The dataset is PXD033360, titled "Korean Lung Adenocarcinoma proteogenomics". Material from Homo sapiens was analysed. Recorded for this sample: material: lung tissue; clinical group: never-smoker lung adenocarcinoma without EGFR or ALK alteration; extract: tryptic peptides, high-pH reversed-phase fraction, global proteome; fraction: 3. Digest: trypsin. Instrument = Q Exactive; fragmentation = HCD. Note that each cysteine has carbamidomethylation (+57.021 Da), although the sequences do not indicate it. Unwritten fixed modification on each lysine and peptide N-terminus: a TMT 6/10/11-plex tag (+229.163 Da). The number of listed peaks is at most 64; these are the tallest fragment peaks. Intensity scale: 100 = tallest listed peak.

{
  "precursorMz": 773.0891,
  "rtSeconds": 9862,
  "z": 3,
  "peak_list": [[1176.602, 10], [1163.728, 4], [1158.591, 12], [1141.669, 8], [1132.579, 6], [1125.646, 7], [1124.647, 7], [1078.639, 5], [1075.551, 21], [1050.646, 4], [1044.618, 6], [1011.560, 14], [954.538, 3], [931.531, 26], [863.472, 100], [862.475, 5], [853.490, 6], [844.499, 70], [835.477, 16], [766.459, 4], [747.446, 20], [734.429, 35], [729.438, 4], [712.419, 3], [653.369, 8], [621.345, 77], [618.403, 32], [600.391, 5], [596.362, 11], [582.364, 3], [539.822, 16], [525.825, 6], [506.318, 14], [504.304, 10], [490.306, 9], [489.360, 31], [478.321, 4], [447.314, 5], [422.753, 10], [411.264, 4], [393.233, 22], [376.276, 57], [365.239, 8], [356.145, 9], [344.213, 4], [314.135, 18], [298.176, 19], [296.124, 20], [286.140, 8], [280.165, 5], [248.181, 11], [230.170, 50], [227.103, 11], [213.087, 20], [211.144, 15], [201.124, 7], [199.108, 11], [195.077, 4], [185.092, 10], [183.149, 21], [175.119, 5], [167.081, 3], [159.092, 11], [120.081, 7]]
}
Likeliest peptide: YIDLEPDTPLSPEELK 99%
Mods: only the fixed ones | Formula: C100[13C]8H171N19[15N]2O34 | Theoretical neutral mass: 2316.2506 Da | Error: -2.2 ppm | Matched intensity: 83% | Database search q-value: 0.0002 | Taxon: Homo sapiens | Residues whose order the peaks leave open: P6-D7
Fragment assignments: 863.472 (b5+), 621.345 (b3+), 844.499 (y5+), 376.276 (y1+), 230.170 (cleaved tag), 734.429 (b4+), 618.403 (y3+), 489.360 (y2+), 931.531 (y6+), 393.233 (b1+), 1075.551 (b7+), 183.149 (int PL-CO), 213.087 (int PD), 296.124 (int PDT-H2O), 747.446 (y4+), 298.176 (int PLS), 314.135 (int PDT), 835.477 (a5+), 211.144 (int PL), 506.318 (b2+), 1158.591 (b8-H2O+), 199.108 (int TP), 227.103 (int EP), 1176.602 (b8+), 422.753 (y5++), 185.092 (int SP), 356.145 (int PEE), 1141.669 (y8+), 365.239 (a1+), 1125.646 (y8-NH3+ isotope), 1124.647 (y8-NH3+), 201.124 (int LS), 1044.618 (y7+), 600.391 (y3-H2O+), 280.165 (int PLS-H2O), 478.321 (a2+), 729.438 (y4-H2O+), 167.081 (int SP-H2O)